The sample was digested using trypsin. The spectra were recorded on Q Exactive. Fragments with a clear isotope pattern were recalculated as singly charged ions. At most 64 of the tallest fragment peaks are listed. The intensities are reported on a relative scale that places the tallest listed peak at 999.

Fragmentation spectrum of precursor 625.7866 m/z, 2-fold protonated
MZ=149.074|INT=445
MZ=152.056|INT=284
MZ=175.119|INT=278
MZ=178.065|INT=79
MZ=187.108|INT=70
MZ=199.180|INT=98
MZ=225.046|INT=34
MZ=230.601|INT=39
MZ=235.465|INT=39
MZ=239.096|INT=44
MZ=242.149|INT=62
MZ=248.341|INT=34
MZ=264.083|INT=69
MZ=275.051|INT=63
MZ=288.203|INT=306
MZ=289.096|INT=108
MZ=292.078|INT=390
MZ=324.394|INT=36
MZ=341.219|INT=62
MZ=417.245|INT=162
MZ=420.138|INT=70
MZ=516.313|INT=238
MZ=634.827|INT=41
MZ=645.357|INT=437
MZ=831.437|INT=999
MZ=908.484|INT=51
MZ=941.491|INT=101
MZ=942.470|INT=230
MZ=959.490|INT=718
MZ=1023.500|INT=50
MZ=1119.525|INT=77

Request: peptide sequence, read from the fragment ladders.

From precursor m/z 625.7866 and charge 2+, the neutral mass comes to 1249.559 Da.

y series, read from the C-terminus, beginning at water plus a proton (19.018):
y1 175.119: +156.101 = R
y2 288.203: +113.084 = L/I
y3 417.245: +129.042 = E
y4 516.313: +99.068 = V
y5 645.357: +129.044 = E
y6 831.437: +186.080 = W
y7 959.490: +128.053 = Q
y8 1119.525: +160.035 = C(+57.02)
Going from the last y ion to the whole peptide (MH+): 131.04 = M

The b series goes from the N-terminus, and its starting value is a proton (1.007):
b2 292.078: +291.071 = a gap that could be C(+57.02) + M
b3 420.138: +128.060 = Q

Peptide match MC[Carbamidomethyl]QWEVEIR; calc. mass 1249.558 Da. The steps do not tell L from I, so the letters chosen there are not shown by the ladders.

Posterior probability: 0.99
Annotation: 175.119 (y1), 288.203 (y2), 417.245 (y3), 516.313 (y4), 645.357 (y5), 831.437 (y6), 959.490 (y7), 1119.525 (y8), 292.078 (b2), 420.138 (b3), 941.491 (y7-H2O), 942.470 (y7-NH3), 264.083 (a2), 289.096 (int(C[Carbamidomethyl]Q))